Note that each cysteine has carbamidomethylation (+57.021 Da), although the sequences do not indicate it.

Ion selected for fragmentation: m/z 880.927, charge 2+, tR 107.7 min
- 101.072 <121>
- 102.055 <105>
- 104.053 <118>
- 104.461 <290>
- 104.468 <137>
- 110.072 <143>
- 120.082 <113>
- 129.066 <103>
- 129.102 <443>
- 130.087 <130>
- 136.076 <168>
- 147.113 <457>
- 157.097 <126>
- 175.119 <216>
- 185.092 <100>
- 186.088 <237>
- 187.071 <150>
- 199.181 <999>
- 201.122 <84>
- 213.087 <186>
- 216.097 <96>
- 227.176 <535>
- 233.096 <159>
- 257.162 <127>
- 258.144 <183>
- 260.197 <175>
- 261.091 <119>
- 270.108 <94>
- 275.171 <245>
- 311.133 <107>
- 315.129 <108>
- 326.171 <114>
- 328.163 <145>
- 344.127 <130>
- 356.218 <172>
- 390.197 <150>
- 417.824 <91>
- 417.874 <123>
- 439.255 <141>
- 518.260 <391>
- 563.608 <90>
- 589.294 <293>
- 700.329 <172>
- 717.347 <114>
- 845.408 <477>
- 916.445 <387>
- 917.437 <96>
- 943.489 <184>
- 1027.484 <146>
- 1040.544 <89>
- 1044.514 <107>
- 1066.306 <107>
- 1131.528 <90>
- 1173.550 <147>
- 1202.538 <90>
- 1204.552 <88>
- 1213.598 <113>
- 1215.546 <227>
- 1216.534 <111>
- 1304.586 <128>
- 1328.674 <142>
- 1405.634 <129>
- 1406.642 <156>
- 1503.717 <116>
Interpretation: LIETMEQAGAQAGADQK
Reliability: very high
Modified residues: none; Monoisotopic mass: 1759.8411 Da; Explained intensity: 62%; Bond coverage: 12 of 16; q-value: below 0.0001; Protein: Tryptophan synthase alpha chain (trpA, Q7WD05); Species: Bordetella bronchiseptica; Residues whose order the peaks leave open: G9-Q11, G13-A14
Matched peaks:
199.18  a2
227.18  b2
845.41  b7
147.11  y1
129.10  y1-H2O
518.26  y5
916.45  b8
589.29  y6
275.17  y2
258.14  y2-NH3
356.22  b3
700.33  y7-NH3
233.10  internal TM
1406.64  y14+i
390.20  y3
187.07  internal AD
1173.55  y12
1027.48  b10-NH3
328.16  internal QAGA
439.26  b4-H2O
130.09  y1-NH3
1405.63  y14
1304.59  y13
257.16  y2-H2O
101.07  imm(Q)
261.09  internal ME
104.05  imm(M)
717.35  b6
315.13  internal ADQ
102.06  imm(E)
129.07  internal AG

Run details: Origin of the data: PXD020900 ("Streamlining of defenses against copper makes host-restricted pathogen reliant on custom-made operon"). Species sampled: Bordetella bronchiseptica. Sample details: material: cells; medium: Stainer-Scholte medium. The protein sample was treated with trypsin for digestion. The spectra were recorded on Q Exactive.